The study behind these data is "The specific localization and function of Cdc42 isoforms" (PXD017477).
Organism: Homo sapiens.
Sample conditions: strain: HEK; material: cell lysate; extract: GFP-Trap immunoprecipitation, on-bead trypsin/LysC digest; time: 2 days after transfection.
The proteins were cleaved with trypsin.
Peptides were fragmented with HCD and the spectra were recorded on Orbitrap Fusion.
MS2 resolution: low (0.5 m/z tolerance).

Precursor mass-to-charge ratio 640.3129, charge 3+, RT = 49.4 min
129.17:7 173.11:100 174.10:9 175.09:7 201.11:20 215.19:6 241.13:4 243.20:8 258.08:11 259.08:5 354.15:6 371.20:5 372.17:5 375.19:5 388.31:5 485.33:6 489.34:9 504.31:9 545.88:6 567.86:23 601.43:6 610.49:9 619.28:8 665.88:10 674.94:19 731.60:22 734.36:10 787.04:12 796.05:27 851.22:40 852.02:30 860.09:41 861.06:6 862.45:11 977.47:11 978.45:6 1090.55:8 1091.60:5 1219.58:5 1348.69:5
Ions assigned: 375.19 (y3); 504.31 (y4); 619.28 (y5); 734.36 (y6); 862.45 (y7); 977.47 (y8); 489.34 (y8++); 1090.55 (y9); 545.88 (y9++); 1219.58 (y10); 610.49 (y10++); 1348.69 (y11); 674.94 (y11++); 731.60 (y12++); 796.05 (y13++); 860.09 (y14++); 201.11 (b2); 665.88 (y11-H2O++); 787.04 (y13-H2O++); 173.11 (a2); 978.45 (y8 isotope); 1091.60 (y9 isotope)
Rank 1: SIQEIQ[Deamidated]ELDKDDESLR 98%
Monoisotopic mass: 1917.9167 Da | Matched intensity: 66% | Bond coverage: 12 of 15 | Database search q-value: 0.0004 | Taxon: Homo sapiens | Observed mass: 1917.917 Da